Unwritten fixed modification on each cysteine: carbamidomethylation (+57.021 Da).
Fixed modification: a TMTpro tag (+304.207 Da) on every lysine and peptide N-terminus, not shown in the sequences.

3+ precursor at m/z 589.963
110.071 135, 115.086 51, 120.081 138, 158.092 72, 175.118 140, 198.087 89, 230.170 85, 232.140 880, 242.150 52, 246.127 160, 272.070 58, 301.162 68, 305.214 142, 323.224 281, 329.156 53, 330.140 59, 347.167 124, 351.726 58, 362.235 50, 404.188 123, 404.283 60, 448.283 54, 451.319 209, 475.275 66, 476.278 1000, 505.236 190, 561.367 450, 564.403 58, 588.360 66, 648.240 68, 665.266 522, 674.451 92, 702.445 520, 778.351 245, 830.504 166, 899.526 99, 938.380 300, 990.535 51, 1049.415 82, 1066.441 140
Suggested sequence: GNLLQCICTGN(deam)GR (99%)
Elemental formula: C65[13C]7H123N21[15N]2O24S2 | Calculated mass: 1766.8728 Da | Explained intensity: 77% | Bond coverage: 11 of 12 | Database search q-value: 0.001 | Observed mass: 1766.867 Da
Fragment assignments: y1-NH3 (158.09), y1 (175.12), y2 (232.14), int LQ (242.15), whole tag (305.21), y3-H2O (329.16), y3-NH3 (330.14), y3 (347.17), b1 (362.24), y4 (404.19), a2 (448.28), b2 (476.28), y5 (505.24), a3 (561.37), y6-NH3 (648.24), y6 (665.27), a4 (674.45), b4 (702.45), y7 (778.35), b5 (830.50), y8 (938.38), b6 (990.54), y9-NH3 (1049.42), y9 (1066.44)

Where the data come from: The sample derives from Homo sapiens. Proteolysis: trypsin. Mass spectrometer Orbitrap Exploris 480, fragmentation HCD.